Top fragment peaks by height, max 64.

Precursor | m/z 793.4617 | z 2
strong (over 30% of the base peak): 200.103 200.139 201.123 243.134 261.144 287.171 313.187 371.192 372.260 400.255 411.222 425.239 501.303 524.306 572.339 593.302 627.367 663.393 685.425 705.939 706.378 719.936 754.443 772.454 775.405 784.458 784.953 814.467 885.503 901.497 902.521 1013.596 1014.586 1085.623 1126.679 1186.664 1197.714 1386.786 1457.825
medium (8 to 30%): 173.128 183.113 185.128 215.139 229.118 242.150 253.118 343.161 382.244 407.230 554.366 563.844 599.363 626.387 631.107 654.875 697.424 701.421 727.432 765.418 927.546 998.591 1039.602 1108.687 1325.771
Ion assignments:
261.14	y2
701.42	y6
772.45	y7
901.50	y8
1014.59	y9
1085.62	y10
1186.66	y11
1386.79	y13
1457.83	y14
200.14	b2
287.17	b3
400.26	b4
501.30	b5
572.34	b6
685.43	b7
814.47	b8
885.50	b9
1013.60	b10
1126.68	b11
563.84	b11²⁺
1197.71	b12
599.36	b12²⁺
1325.77	b13
663.39	b13²⁺
719.94	b14²⁺
243.13	y2-H2O
371.19	y3-H2O
754.44	y7-H2O
183.11	b2-NH3
382.24	b4-H2O
654.88	b13-NH3²⁺
372.26	a4
784.46	precursor-H2O²⁺
784.95	precursor-NH3²⁺
173.13	int SI-CO
185.13	int AL
200.10	int AQ
201.12	int SI
215.14	int IT
242.15	int QL
313.19	int IAQ
Candidate: KASITALEAKIAQLE (prob. 99%)
Molecular formula: C70H124N18O23
Calculated mass: 1584.9087 Da
Precursor error: +0.1 ppm
Bonds covered: 14 of 14
From protein: Myosin-9 (MYH9, P35579)

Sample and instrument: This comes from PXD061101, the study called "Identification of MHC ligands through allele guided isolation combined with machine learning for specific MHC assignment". Derived from Homo sapiens. The study tests how the acetonitrile concentration used to elute MHC class I ligands from C18 cartridges changes which ligands are recovered, including modified peptides and allele-specific ligands. Immunoprecipitated MHC eluates from one cell line lysate were split and eluted with 5%, 20%, 35%, 50% acetonitrile or a sequential mix. The data also support a new MHC class I ligand prediction algorithm. Recorded for this sample: strain: LP-1; material: cell line MHC class I immunopeptides; extract: 35% acetonitrile C18 elution. Protease: none. Setup: Q Exactive, HCD.